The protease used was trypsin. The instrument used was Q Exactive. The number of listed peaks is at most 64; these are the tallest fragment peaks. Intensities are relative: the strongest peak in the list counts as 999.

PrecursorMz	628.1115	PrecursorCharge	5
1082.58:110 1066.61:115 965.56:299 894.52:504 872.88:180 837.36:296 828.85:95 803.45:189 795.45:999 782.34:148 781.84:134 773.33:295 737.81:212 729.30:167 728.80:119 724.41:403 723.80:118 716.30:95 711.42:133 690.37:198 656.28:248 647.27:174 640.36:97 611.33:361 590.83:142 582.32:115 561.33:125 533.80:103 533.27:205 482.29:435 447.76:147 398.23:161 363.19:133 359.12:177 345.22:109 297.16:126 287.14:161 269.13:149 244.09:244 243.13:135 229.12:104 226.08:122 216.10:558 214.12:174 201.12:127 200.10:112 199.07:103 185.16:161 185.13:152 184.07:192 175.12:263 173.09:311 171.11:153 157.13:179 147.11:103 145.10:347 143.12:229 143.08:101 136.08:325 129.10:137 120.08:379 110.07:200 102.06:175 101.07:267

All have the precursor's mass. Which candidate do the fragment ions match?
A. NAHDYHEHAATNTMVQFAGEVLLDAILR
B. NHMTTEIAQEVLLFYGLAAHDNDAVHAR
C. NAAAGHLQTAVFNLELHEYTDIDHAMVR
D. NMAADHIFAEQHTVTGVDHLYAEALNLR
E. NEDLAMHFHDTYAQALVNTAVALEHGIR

E, which is NEDLAMHFHDTYAQALVNTAVALEHGIR. Compare the matched b and y ions: 1 for A, 2 for B, 1 for C, 1 for D and 20 for E.

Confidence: very high, 99%
What each peak is: y1 (175.12), y4 (482.29), y5 (611.33), y6 (724.41), y7 (795.45), y7^2+ (398.23), y8 (894.52), y8^2+ (447.76), y9 (965.56), y10 (1066.61), y10^2+ (533.80), y11^2+ (590.83), y12^2+ (640.36), b2 (244.09), b3 (359.12), b11^2+ (656.28), b12^2+ (737.81), b13^2+ (773.33), b14^2+ (837.36), b15^2+ (872.88), y11-NH3^2+ (582.32), b2-H2O (226.08), b11-H2O^2+ (647.27), b12-H2O^2+ (728.80), b12-NH3^2+ (729.30), b14-NH3^2+ (828.85), a2 (216.10), int AV-CO (143.12), int TA-CO (145.10), int LA-CO (157.13), int AV (171.11), int TA (173.09), int LA (185.13), int AQ (200.10), int DL-CO (201.12), int VN (214.12), int DL (229.12), int LE (243.13), int NTA-H2O (269.13), int NTA (287.14), Imm-Q (101.07), Imm-E (102.06), Imm-H (110.07), Imm-F (120.08), Imm-Y (136.08)